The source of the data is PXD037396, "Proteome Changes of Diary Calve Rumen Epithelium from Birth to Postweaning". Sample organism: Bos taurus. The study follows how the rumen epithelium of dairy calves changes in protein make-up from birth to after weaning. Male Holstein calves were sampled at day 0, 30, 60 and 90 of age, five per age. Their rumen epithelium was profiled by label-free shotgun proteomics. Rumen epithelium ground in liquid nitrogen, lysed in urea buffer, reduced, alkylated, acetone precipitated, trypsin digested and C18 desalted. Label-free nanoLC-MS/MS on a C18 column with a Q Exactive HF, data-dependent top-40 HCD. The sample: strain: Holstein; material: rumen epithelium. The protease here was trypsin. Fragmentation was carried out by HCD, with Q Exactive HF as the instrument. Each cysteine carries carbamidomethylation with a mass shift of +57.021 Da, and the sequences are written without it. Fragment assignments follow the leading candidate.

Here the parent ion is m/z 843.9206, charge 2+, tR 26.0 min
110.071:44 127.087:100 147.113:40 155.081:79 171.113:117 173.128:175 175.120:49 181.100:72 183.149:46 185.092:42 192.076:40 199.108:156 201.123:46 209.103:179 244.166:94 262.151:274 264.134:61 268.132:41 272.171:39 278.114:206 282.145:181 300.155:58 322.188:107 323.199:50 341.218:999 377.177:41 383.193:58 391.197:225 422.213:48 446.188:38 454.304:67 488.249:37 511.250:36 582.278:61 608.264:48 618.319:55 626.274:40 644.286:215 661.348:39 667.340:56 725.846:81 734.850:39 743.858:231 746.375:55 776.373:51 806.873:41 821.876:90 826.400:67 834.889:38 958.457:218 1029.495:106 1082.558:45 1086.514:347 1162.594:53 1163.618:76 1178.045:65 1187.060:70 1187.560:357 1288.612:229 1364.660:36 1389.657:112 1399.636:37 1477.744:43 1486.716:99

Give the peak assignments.
a2 173.128
y1 175.120
b2 201.123
y2 262.151
internal PTT-H2O 282.145
internal PTT 300.155
y3 377.177
y5 618.319
y15-H2O++ 734.850
y15++ 743.858
y7 746.375
b9-H2O 826.400
y9 958.457
y10 1029.495
y11 1086.514
y12 1187.560
y13 1288.612
y14 1389.657
y15 1486.716

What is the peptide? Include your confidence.
SLPTTTGADPGAQLDSR
Posterior probability: 0.99

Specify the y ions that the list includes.
y1, y2, y3, y5, y7, y9, y10, y11, y12, y13, y14 and y15.

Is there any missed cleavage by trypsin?
None.

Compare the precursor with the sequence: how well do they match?
That is an error of +2.7 ppm, since the calculated m/z is 843.9183.